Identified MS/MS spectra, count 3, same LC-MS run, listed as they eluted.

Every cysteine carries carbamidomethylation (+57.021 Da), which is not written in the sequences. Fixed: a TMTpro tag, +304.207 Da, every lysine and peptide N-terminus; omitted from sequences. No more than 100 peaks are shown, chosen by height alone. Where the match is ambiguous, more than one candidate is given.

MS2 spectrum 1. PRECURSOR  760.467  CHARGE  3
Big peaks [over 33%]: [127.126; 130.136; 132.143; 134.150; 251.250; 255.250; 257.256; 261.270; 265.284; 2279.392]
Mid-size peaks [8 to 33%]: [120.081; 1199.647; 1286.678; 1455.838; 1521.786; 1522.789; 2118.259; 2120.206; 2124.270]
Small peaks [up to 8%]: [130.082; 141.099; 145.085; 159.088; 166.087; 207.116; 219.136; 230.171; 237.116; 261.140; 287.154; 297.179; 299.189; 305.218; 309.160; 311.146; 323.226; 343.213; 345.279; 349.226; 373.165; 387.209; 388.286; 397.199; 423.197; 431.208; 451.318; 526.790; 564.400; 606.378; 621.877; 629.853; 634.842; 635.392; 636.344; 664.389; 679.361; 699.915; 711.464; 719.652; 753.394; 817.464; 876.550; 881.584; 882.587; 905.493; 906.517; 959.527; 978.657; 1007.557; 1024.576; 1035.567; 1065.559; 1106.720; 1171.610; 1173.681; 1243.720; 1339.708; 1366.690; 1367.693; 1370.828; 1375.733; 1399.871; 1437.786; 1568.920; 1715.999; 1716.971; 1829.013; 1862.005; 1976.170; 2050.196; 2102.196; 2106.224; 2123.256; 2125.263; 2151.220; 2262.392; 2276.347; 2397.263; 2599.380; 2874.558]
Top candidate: QKLQYEGIFIK
Estimated probability: 0.90
Species: Cricetulus griseus
Residues the ladder does not order: Q1-L3
Matched peaks: 130.136 reporter | 132.143 reporter | 134.150 reporter | 127.126 reporter | 2279.392 precursor | 120.081 Imm-F | 1455.838 b_7 | 1568.920 b_8 | 451.318 y_1 | 711.464 y_3 | 635.392 b_5^2 | 564.400 y_2 | 1106.720 b_4 | 1715.999 b_9 | 699.915 b_6^2 | 906.517 b_10-NH3^2 | 881.584 y_5 | 882.587 y_5 isotope | 978.657 b_3 | 1173.681 y_7

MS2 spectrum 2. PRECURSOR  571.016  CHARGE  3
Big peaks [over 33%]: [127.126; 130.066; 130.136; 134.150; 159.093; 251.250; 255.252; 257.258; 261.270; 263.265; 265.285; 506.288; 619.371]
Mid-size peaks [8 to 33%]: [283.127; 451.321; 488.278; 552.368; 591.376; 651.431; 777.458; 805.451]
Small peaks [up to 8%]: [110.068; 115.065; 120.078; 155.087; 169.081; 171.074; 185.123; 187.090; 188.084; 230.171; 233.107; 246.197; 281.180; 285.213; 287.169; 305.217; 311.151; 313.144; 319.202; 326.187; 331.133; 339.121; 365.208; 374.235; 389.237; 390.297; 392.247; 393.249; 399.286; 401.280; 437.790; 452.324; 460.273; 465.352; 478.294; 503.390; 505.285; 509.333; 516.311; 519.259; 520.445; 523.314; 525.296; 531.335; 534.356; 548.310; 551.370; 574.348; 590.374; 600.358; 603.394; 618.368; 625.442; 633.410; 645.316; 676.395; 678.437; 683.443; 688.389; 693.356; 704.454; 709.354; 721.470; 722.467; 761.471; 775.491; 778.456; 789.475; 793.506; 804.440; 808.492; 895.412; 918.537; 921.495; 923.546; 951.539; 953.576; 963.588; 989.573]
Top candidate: SNIWLAAVTK
Estimated probability: 0.99
Residues the ladder does not order: none
Matched peaks: 159.093 Imm-W | 619.371 b_3 | 506.288 b_2 | 130.136 reporter | 127.126 reporter | 134.150 reporter | 591.376 a_3 | 552.368 y_2 | 805.451 b_4 | 651.431 y_3 | 451.321 y_1 | 777.458 a_4 | 488.278 b_2-H2O | 478.294 a_2 | 722.467 y_4 | 793.506 y_5 | 918.537 b_5 | 704.454 y_4-H2O | 603.394 y_8^2 | 392.247 b_1 | 775.491 y_5-H2O | 534.356 y_2-H2O | 393.249 b_1 isotope | 989.573 b_6 | 452.324 y_1 isotope | 778.456 a_4 isotope

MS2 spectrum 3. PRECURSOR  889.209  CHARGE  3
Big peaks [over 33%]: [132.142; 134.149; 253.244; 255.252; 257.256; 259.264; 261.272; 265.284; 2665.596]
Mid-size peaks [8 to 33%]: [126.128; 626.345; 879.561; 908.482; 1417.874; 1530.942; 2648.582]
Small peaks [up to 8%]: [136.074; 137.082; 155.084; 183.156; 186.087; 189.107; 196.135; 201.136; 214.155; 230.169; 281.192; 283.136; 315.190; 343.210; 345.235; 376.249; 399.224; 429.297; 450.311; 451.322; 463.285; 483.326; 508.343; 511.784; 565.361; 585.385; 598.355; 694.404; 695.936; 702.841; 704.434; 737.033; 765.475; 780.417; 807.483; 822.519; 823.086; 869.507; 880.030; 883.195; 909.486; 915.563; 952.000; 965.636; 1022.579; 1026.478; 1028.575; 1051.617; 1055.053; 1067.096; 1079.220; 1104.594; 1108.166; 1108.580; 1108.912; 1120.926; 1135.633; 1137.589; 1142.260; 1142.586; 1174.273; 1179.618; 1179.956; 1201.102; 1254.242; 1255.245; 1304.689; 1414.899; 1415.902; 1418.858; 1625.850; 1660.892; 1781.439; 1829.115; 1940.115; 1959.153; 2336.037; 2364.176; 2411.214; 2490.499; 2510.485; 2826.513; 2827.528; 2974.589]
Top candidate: DLKPQNLLINAEGSIK
Estimated probability: 0.90
Residues the ladder does not order: D1-K3, P4-L7, N10-A11, E12-S14
Matched peaks: 2665.596 precursor | 132.142 reporter | 134.149 reporter | 126.128 reporter | 1530.942 b_8 | 1417.874 b_7 | 451.322 y_1 | 1022.579 y_7 | 822.519 b_9^2 | 1829.115 b_11 | 1940.115 b_12-H2O | 483.326 b_3^2 | 883.195 precursor-H2O^3 | 1051.617 b_14^2 | 511.784 y_7^2 | 965.636 b_3 | 1108.166 b_15^2

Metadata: The origin of the sample is Cricetulus griseus. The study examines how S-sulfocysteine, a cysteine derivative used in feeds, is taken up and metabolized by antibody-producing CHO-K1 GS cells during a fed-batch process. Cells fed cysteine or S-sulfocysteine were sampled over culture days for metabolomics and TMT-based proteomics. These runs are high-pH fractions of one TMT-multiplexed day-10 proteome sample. Recorded for this sample: run type: fraction series; strain: CHO-K1 GS; material: cells; extract: tryptic peptides, high pH reversed-phase fraction; fraction: fraction 4. The digest was prepared with trypsin. For these measurements the instrument was timsTOF Pro.